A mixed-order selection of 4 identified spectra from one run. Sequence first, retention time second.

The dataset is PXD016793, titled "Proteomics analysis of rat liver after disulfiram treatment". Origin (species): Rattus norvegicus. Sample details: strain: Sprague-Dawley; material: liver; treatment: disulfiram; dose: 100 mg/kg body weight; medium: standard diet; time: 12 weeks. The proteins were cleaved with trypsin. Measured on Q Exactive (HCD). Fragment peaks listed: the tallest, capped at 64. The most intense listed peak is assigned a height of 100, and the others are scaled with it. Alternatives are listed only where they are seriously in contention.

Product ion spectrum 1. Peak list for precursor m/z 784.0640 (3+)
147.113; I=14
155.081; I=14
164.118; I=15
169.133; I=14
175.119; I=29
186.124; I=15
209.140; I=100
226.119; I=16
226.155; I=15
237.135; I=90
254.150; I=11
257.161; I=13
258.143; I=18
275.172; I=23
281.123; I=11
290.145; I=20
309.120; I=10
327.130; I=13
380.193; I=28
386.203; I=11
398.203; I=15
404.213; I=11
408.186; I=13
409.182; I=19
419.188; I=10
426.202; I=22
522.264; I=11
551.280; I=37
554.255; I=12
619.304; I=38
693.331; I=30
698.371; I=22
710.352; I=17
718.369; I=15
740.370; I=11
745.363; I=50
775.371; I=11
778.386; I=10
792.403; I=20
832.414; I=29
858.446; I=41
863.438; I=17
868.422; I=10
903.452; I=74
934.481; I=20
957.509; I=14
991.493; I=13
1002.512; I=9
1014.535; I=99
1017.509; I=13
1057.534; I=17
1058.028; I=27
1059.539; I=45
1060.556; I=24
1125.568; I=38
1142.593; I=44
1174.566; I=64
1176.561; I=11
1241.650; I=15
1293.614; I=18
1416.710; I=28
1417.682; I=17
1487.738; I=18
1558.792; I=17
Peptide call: HVGDLGNVAAGK[+57.0215]DGVANVSIEDR (90%)
Fragment assignments:
| m/z | ion |
|---|---|
| 175.119 | y1 |
| 209.140 | a2 |
| 237.135 | b2 |
| 290.145 | y2 |
| 409.182 | b4 |
| 419.188 | y3 |
| 522.264 | b5 |
| 619.304 | y5 |
| 693.331 | b7 |
| 718.369 | y6 |
| 775.371 | b8-NH3 |
| 778.386 | p-NH3+++ |
| 792.403 | b8 |
| 832.414 | y7 |
| 863.438 | b9 |
| 903.452 | y8 |
| 934.481 | b10 |
| 957.509 | b20-H2O++ |
| 991.493 | b11 |
| 1002.512 | y9 |
| 1057.534 | y21++ |
| 1058.028 | y21++ isotope |
| 1059.539 | y10 |
| 1174.566 | y11 |
| 1416.710 | y13 |
| 1487.738 | y14 |
| 1558.792 | y15 |
Elution time: 79.1 minutes

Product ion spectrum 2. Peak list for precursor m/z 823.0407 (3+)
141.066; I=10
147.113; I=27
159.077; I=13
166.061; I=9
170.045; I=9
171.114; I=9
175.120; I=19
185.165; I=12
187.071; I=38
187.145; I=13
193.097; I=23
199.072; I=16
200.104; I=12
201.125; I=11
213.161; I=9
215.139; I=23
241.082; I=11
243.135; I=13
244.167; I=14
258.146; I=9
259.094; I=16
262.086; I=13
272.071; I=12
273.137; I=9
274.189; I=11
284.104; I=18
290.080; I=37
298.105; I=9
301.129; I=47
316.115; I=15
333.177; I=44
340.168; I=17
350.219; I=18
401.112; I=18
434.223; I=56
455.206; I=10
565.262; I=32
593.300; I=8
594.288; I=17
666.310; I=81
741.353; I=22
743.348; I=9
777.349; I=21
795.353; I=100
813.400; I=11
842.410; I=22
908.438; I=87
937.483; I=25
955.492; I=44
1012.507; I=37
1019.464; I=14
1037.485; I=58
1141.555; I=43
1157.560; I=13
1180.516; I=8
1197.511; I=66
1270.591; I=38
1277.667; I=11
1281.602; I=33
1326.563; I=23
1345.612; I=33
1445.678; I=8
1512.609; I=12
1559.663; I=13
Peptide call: VIHN[+0.9840]EFTLGEEC[+57.0215]ELETMTGEK (95%)
Fragment assignments:
| m/z | ion |
|---|---|
| 141.066 | int(TG-H2O) |
| 147.113 | y1 |
| 159.077 | int(TG) |
| 171.114 | int(LG) |
| 185.165 | a2 |
| 187.071 | int(GE) |
| 187.145 | int(TL-CO) |
| 213.161 | b2 |
| 215.139 | int(TL) |
| 241.082 | int(EE-H2O) |
| 243.135 | int(EL) |
| 258.146 | y2-H2O |
| 259.094 | int(EE) |
| 262.086 | int(EC[+57.0215]-CO) |
| 272.071 | int(EC[+57.0215]-H2O) |
| 290.080 | int(EC[+57.0215]) |
| 298.105 | int(GEE-H2O) |
| 316.115 | int(GEE) |
| 333.177 | y3 |
| 350.219 | b3 |
| 434.223 | y4 |
| 565.262 | y5 |
| 594.288 | b5 |
| 666.310 | y6 |
| 741.353 | b6 |
| 777.349 | y7-H2O |
| 795.353 | y7 |
| 842.410 | b7 |
| 908.438 | y8 |
| 937.483 | b8-H2O |
| 955.492 | b8 |
| 1012.507 | b9 |
| 1019.464 | y9-H2O |
| 1037.485 | y9 |
| 1141.555 | b10 |
| 1197.511 | y10 |
| 1270.591 | b11 |
| 1326.563 | y11 |
| 1512.609 | y13 |
| 1559.663 | b13 |
Elution time: 111.3 minutes

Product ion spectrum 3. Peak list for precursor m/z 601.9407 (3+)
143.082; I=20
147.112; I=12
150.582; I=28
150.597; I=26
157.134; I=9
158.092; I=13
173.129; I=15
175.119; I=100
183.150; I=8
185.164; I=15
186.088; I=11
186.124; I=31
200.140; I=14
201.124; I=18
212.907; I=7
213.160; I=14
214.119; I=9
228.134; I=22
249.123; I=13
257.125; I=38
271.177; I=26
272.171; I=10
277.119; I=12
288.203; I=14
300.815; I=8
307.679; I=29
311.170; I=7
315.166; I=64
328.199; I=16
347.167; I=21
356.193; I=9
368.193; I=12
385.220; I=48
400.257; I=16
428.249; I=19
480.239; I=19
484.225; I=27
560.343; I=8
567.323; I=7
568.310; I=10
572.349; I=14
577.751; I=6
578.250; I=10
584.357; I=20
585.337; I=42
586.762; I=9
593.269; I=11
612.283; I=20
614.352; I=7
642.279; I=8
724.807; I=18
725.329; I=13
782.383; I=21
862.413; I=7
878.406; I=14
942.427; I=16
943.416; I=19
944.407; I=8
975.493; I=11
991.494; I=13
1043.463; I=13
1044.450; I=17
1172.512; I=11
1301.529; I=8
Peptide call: AANVFEQ[+0.9840]TC[+57.0215]GLQHGDR (95%)
Fragment assignments:
| m/z | ion |
|---|---|
| 143.082 | b2 |
| 158.092 | y1-NH3 |
| 175.119 | y1 |
| 257.125 | b3 |
| 328.199 | a4 |
| 347.167 | y3 |
| 356.193 | b4 |
| 484.225 | y4 |
| 577.751 | y10-H2O++ |
| 578.250 | y10-NH3++ |
| 586.762 | y10++ |
| 612.283 | y5 |
| 642.279 | y11-H2O++ |
| 724.807 | y12++ |
| 782.383 | y7 |
| 942.427 | y8 |
| 1043.463 | y9 |
| 1172.512 | y10 |
| 1301.529 | y11 |
Elution time: 70.2 minutes

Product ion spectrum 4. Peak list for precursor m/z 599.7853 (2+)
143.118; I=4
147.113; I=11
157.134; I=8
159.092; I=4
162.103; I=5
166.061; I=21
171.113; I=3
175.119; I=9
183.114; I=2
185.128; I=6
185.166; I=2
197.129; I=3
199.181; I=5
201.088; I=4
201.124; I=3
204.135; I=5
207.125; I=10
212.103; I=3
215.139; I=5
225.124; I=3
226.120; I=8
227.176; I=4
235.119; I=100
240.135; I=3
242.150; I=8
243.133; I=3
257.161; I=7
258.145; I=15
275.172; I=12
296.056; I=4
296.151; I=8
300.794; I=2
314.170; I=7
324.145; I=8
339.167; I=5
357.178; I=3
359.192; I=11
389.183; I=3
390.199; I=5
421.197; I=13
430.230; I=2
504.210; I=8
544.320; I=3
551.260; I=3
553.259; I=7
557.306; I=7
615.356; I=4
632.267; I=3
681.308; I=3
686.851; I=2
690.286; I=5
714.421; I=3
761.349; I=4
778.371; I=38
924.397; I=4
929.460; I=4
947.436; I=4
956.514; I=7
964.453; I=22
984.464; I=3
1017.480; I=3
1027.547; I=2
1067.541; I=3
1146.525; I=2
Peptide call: PHWPQYDQK (99%)
Fragment assignments:
| m/z | ion |
|---|---|
| 147.113 | y1 |
| 159.092 | imm(W) |
| 207.125 | a2 |
| 226.120 | int(PQ) |
| 235.119 | b2 |
| 257.161 | y2-H2O |
| 258.145 | y2-NH3 |
| 275.172 | y2 |
| 296.151 | int(HW-CO) |
| 324.145 | int(HW) |
| 389.183 | int(PQY) |
| 390.199 | y3 |
| 421.197 | b3 |
| 504.210 | int(PQYD) |
| 551.260 | y8++ |
| 553.259 | y4 |
| 632.267 | int(PQYDQ) |
| 761.349 | y6-NH3 |
| 778.371 | y6 |
| 924.397 | b7 |
| 964.453 | y7 |
Elution time: 74.8 minutes